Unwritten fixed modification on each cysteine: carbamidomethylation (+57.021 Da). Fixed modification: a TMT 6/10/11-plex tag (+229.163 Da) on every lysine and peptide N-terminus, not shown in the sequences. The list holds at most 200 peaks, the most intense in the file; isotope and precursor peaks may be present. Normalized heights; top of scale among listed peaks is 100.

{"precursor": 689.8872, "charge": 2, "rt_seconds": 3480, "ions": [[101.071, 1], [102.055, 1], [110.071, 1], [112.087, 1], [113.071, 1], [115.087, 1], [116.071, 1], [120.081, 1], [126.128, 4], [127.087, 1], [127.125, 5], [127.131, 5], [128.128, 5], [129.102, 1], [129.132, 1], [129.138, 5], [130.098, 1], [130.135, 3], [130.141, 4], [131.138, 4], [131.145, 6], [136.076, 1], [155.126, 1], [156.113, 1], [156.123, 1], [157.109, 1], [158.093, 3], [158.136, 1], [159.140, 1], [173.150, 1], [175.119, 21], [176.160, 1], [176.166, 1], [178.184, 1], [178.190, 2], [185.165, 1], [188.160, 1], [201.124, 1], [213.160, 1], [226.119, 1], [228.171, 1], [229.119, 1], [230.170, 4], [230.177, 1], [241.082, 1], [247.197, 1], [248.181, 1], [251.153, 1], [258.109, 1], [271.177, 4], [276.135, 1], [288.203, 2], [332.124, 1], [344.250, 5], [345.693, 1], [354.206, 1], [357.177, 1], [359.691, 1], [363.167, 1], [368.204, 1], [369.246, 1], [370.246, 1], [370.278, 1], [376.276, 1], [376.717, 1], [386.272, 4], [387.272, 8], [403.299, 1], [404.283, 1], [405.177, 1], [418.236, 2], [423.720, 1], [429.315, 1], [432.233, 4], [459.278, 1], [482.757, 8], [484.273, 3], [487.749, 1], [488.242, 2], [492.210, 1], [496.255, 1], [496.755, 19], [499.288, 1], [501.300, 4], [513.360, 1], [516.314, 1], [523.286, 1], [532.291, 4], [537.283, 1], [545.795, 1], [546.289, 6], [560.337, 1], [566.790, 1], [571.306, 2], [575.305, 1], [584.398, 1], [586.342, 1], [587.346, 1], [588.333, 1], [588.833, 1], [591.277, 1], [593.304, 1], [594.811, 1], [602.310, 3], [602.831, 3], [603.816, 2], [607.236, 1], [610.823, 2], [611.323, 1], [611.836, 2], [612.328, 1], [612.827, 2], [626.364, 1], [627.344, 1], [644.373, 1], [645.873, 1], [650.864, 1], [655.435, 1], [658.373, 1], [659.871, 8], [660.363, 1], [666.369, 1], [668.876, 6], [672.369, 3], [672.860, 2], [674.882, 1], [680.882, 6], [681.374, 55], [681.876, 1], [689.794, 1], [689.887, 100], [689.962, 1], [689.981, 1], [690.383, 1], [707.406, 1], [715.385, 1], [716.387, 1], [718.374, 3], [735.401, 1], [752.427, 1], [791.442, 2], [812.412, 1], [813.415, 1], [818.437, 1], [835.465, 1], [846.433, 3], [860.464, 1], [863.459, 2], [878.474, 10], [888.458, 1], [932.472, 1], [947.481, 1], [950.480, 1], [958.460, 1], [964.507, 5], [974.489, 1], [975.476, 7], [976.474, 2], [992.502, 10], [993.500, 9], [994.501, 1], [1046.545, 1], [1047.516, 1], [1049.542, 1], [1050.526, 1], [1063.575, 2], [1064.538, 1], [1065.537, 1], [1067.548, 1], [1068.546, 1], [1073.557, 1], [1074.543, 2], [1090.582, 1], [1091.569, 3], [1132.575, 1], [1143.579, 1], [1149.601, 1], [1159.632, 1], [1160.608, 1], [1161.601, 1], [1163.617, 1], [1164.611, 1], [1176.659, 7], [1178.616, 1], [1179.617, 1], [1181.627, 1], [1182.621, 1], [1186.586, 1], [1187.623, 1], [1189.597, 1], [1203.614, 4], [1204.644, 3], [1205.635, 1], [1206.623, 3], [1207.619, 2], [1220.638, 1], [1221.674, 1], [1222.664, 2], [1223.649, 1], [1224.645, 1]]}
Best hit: RDSFQEVLR (prob. 0.99)
Calculated mass: 1377.7568 Da; Intensity explained: 75%; Cleavages seen: 8 of 8; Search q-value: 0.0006; Species: Homo sapiens; Neutral mass: 1377.760 Da
Peaks accounted for: imm. Q (101.071) | imm. E (102.055) | imm. R-NH3 (112.087) | imm. F (120.081) | tag reporter (126.128) | tag reporter (127.125) | tag reporter (127.131) | tag reporter (128.128) | tag reporter (129.132) | tag reporter (129.138) | tag reporter (130.135) | tag reporter (130.141) | tag reporter (131.138) | tag reporter (131.145) | y_1-H2O+ (157.109) | y_1-NH3+ (158.093) | y_1+ (175.119) | VL-CO internal (185.165) | EV-CO internal (201.124) | VL internal (213.160) | EV internal (229.119) | intact tag (230.170) | QE internal (258.109) | y_2-NH3+ (271.177) | FQ internal (276.135) | y_2+ (288.203) | QEV internal (357.177) | b_4-NH3++ (359.691) | SFQ internal (363.167) | b_4++ (368.204) | b_1+ (386.272) | y_3+ (387.272) | FQE internal (405.177) | b_5-NH3++ (423.720) | b_5++ (432.233) | b_2-NH3+ (484.273) | b_6-H2O++ (487.749) | b_6-NH3++ (488.242) | SFQE internal (492.210) | b_6++ (496.755) | y_4-NH3+ (499.288) | b_2+ (501.300) | y_4+ (516.314) | b_7-H2O++ (537.283) | b_7++ (546.289) | a_3+ (560.337) | b_3-NH3+ (571.306) | b_3+ (588.333) | b_8++ (602.831) | y_5-H2O+ (626.364) | y_5-NH3+ (627.344) | y_5+ (644.373) | precursor-H2O++ (680.882) | precursor-NH3++ (681.374) | precursor-NH3++ isotope (681.876) | precursor++ (689.887) | precursor++ isotope (690.383) | a_4+ (707.406) | b_4-NH3+ (718.374) | b_4+ (735.401) | y_6+ (791.442) | a_5+ (835.465) | b_5-NH3+ (846.433) | y_7-H2O+ (860.464) | b_5+ (863.459) | y_7+ (878.474) | a_6+ (964.507) | b_6-H2O+ (974.489) | b_6-NH3+ (975.476) | b_6-NH3+ isotope (976.474) | b_6+ (992.502) | b_6+ isotope (993.500) | b_6+ 2nd isotope (994.501) | a_7+ (1063.575) | b_7-H2O+ (1073.557) | b_7-NH3+ (1074.543) | b_7+ (1091.569) | a_8+ (1176.659) | b_8-NH3+ (1187.623) | b_8+ (1204.644)

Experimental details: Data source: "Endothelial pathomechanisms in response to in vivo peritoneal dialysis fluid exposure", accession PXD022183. The material is from Homo sapiens. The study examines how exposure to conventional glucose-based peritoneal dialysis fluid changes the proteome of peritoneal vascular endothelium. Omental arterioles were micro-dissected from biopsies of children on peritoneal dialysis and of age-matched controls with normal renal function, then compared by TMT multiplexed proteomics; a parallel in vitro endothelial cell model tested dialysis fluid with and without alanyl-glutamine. enzyme=trypsin. Acquisition details: instrument Q Exactive, fragmentation HCD.